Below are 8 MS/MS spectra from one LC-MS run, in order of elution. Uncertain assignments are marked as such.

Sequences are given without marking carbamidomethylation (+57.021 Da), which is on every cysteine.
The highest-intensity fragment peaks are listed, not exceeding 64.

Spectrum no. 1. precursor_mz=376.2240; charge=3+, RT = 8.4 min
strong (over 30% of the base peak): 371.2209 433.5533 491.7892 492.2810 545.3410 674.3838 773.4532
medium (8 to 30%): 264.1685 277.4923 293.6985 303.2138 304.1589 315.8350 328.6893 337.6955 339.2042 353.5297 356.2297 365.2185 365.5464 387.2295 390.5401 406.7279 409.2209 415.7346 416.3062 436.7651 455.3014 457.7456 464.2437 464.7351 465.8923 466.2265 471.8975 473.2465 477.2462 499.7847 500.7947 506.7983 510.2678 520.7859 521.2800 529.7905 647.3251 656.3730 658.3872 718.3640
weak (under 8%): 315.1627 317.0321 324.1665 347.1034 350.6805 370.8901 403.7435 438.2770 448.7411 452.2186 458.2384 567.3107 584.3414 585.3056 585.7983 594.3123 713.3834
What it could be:
#1 KPDKLEAVAR (prob. 60%)
#2 anything else (prob. 40%)
Matched peaks: 499.7847 y9^2, 658.3872 y6

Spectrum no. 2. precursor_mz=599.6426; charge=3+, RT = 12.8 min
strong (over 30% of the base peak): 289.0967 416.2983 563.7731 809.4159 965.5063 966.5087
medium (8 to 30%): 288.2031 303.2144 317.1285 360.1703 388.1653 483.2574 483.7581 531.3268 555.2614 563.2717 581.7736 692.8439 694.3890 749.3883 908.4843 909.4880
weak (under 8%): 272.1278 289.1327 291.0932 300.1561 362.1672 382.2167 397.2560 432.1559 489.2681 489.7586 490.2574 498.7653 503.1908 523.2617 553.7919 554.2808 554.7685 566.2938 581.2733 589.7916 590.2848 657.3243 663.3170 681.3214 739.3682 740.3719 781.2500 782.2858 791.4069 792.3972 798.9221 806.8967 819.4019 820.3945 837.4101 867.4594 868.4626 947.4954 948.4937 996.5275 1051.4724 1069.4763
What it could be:
#1 AEVLASSSDRPTADHLK (prob. 90%)
PTMs: none; Elemental formula: C75H125N23O28; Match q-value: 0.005; Source protein: Transcription termination factor Rho (rho, Q1D9H4); Residues the ladder does not order: A1-E2, S6-D14, H15-K17
Matched peaks: 692.8439 y13^2, 749.3883 y14^2, 798.9221 y15^2, 657.3243 y12^2, 300.1561 b3, 566.2938 y5-NH3, 397.2560 y3
Probably mixed in: ACGVDYDIRK, 2+, precursor 598.79. Ions: 289.0967 b3, 303.2144 y2, 388.1653 b4, 416.2983 y3, 503.1908 b5, 531.3268 y4, 694.3890 y5, 809.4159 y6, 908.4843 y7, 965.5063 y8

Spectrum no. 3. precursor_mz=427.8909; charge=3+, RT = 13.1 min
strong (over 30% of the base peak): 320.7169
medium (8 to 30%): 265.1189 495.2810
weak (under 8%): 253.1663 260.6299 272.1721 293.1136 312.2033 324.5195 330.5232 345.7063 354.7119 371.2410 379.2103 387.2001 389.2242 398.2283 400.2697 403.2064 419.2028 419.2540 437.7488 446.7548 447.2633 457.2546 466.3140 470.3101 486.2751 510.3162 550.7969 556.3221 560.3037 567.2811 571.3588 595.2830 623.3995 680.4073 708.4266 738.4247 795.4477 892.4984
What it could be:
#1 YEPPSHTPVVR (prob. 99%)
PTMs: none; Elemental formula: C58H88N16O17; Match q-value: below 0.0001; Source protein: Glycosyl transferase, group 1 (MXAN_2992, Q1D822); Residues the ladder does not order: Y1-E2, P8-R11
Matched peaks: 495.2810 y9^2, 265.1189 a2, 446.7548 y8^2, 470.3101 y4, 293.1136 b2, 486.2751 y9-H2O^2, 437.7488 y8-H2O^2, 892.4984 y8, 330.5232 y9^3, 571.3588 y5, 795.4477 y7, 345.7063 y6-H2O^2, 354.7119 y6^2, 550.7969 y10-H2O^2, 389.2242 y7-H2O^2, 398.2283 y7^2, 419.2028 PPSH internal

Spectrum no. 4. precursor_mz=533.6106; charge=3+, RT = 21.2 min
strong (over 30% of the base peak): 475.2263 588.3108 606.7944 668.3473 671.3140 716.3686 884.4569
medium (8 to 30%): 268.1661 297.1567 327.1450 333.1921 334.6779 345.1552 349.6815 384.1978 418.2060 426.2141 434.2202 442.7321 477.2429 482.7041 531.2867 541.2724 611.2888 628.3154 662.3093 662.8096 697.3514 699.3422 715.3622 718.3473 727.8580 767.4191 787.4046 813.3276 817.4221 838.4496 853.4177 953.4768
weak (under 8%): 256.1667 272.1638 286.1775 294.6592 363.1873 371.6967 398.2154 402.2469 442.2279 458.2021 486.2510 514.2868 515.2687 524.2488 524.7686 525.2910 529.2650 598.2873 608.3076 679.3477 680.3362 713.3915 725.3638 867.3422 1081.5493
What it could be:
#1 VSVLDNSPAQLGQDR (prob. 99%)
PTMs: none; Elemental formula: C66H111N21O25; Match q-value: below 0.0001; Source protein: Methyltransferase type 11 domain-containing protein (MXAN_4369, Q1D481); Residues the ladder does not order: V1-V3, L4-D5, Q13-R15
Matched peaks: 475.2263 y4, 588.3108 y5, 716.3686 y6, 884.4569 y8, 268.1661 b3-H2O, 297.1567 PAQ internal, 699.3422 y6-NH3, 787.4046 y7, 442.7321 y8^2, 953.4768 y9-H2O, 715.3622 b7, 349.6815 y6-H2O^2, 697.3514 b7-H2O, 418.2060 y3, 477.2429 y9-H2O^2, 434.2202 y8-NH3^2, 442.2279 VLDN internal, 486.2510 y9^2, 458.2021 y4-NH3, 286.1775 b3, 294.6592 y5^2, 514.2868 b5
Probably mixed in: AALEMQDAVHELNR, 3+, precursor 532.93. Ions: 256.1667 b3, 402.2469 y3, 531.2867 y4, 668.3473 y5, 767.4191 y6, 838.4496 y7

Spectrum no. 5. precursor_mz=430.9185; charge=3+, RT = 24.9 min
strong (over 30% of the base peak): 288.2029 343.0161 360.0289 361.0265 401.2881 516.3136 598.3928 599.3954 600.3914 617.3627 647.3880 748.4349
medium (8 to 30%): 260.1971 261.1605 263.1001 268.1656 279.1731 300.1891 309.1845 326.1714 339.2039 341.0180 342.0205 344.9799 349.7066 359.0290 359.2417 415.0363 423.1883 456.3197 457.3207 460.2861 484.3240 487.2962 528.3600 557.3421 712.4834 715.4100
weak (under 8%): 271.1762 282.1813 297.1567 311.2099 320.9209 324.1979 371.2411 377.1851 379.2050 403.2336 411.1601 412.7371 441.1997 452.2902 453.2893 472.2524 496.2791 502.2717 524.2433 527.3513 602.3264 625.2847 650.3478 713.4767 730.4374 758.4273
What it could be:
#1 ATILYTAPTAIR (prob. 45%)
#2 ATILYTAPTALR (prob. 45%)
The sequence fits with Ile and with Leu.
Matched peaks, taking the likeliest candidate: 288.2029 y2, 557.3421 y5, 359.2417 y3, 279.1731 y5^2, 268.1656 b3-H2O, 460.2861 y4, 271.1762 y2-NH3
Probably mixed in: FLAAPVLK, 2+, precursor 429.78. Ions: 260.1971 y2, 261.1605 b2, 403.2336 b4, 456.3197 y4, 527.3513 y5, 598.3928 y6

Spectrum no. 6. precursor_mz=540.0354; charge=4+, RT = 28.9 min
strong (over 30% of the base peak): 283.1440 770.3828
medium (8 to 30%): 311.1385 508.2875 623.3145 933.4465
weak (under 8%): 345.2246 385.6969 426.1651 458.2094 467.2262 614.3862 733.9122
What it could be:
#1 NLNDFSPESVVNQVPELKK (prob. 60%)
#2 anything else (prob. 40%)
Matched peaks: 614.3862 y5, 733.9122 y13^2
Probably mixed in: FYFDYGLR, 2+, precursor 540.76. Ions: 311.1385 b2, 345.2246 y3, 458.2094 b3, 508.2875 y4, 623.3145 y5, 770.3828 y6, 933.4465 y7

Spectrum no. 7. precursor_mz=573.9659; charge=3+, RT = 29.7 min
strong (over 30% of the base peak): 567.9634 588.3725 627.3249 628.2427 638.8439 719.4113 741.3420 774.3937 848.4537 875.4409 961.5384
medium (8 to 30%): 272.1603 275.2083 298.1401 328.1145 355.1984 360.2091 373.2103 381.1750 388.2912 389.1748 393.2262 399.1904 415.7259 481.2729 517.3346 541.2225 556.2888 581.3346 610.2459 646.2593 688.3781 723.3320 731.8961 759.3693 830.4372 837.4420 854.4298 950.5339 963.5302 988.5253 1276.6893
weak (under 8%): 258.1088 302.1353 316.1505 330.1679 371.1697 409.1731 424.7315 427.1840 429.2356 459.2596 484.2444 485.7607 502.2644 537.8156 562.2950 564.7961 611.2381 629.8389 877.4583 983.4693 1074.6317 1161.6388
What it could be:
#1 QESVDSILEMAELKK (prob. 99%)
PTMs: none; Elemental formula: C73H126N18O27S; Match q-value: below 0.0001; Source protein: Ribosomal protein uS12 methylthiotransferase RimO (rimO, Q1DC90); Residues the ladder does not order: Q1-E2
Matched peaks: 848.4537 y7, 961.5384 y8, 638.8439 y11^2, 719.4113 y6, 567.9634 precursor-H2O^3, 741.3420 b7-H2O, 588.3725 y5, 731.8961 y13^2, 481.2729 y8^2, 581.3346 y10^2, 415.7259 y7-H2O^2, 830.4372 y7-H2O, 275.2083 y2, 517.3346 y4, 541.2225 b5-H2O, 688.3781 y12^2, 298.1401 ESV-H2O internal, 854.4298 b8-H2O, 388.2912 y3, 328.1145 b3-NH3, 360.2091 y6^2, 1276.6893 y11, 258.1088 b2, 983.4693 b9-H2O, 302.1353 SVD internal, 1074.6317 y9, 537.8156 y9^2, 316.1505 ESV internal, 424.7315 y7^2, 427.1840 b4-NH3, 629.8389 y11-H2O^2, 429.2356 DSIL internal
Probably mixed in: SAITFAYFAR, 2+, precursor 573.80. Ions: 272.1603 b3, 373.2103 b4, 393.2262 y3, 556.2888 y4, 627.3249 y5, 774.3937 y6, 875.4409 y7, 988.5253 y8

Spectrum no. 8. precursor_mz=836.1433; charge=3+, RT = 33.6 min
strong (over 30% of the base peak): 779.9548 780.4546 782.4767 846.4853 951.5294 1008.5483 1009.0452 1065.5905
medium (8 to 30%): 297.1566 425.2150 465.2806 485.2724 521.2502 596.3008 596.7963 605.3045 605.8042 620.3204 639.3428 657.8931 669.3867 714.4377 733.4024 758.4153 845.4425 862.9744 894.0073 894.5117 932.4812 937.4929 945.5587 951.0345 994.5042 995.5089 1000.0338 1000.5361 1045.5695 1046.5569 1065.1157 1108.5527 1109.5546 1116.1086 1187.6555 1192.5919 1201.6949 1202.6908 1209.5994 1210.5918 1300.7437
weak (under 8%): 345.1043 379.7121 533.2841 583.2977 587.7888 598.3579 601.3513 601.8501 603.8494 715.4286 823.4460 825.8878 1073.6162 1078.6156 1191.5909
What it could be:
#1 IALKDAGIPAQQINQVLLVGGMTR (prob. 90%)
PTMs: none; Elemental formula: C110H192N32O32S; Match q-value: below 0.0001; Source protein: Chaperone protein DnaK (dnaK, P95334); Residues the ladder does not order: I1-G7, P9-Q11, G20-R24
Matched peaks: 782.4767 b8, 846.4853 y8, 521.2502 y5, 1187.6555 y11, 733.4024 y7, 620.3204 y6, 945.5587 y9, 425.2150 PAQQ internal, 862.9744 y16^2, 1300.7437 y12, 669.3867 b7, 297.1566 PAQ internal, 1078.6156 b11, 1073.6162 y10, 603.8494 b12^2

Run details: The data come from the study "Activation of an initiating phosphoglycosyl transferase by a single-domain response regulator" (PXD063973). The sample was sourced from Myxococcus xanthus DK 1622. The sample: strain: DK1622 background; material: cells. Proteins were digested with trypsin. Instrument: Orbitrap Exploris 480; fragmentation: HCD.